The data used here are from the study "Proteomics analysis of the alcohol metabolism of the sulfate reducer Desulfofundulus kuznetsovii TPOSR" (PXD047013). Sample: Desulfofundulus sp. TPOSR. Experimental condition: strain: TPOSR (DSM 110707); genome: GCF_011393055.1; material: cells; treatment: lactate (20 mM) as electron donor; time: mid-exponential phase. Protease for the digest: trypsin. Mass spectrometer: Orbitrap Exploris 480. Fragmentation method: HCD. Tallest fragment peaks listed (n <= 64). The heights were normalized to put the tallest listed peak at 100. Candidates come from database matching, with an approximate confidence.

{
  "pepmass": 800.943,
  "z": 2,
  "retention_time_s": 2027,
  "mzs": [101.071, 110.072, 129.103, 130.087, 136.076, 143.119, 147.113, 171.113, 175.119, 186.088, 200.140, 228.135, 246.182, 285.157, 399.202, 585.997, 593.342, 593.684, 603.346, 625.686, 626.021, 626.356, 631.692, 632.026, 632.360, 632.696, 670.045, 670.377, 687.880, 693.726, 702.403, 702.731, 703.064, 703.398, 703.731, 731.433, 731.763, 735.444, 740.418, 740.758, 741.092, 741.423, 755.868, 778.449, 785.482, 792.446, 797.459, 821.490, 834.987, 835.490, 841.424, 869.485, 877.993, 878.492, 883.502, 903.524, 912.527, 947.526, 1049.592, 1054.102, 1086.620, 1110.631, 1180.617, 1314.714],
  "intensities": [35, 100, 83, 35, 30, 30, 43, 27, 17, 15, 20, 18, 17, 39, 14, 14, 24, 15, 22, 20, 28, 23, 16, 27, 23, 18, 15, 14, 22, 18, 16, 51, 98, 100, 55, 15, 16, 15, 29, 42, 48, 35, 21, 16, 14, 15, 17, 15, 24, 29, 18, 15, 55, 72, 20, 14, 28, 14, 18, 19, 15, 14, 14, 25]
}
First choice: KASPMSDVLALEAIR
ID confidence: 90%
Alternative assignments: none found
PTMs: none
Elemental formula: C69H121N19O22S
Explained intensity: 4%
From protein: Iron-containing alcohol dehydrogenase (GFC01_00340, A0A6N7IL94)
Location: 208-222
Ion assignments:
- y(1), 175.119
- b(2), 200.140
- y(10), 1086.620
- y(12), 1314.714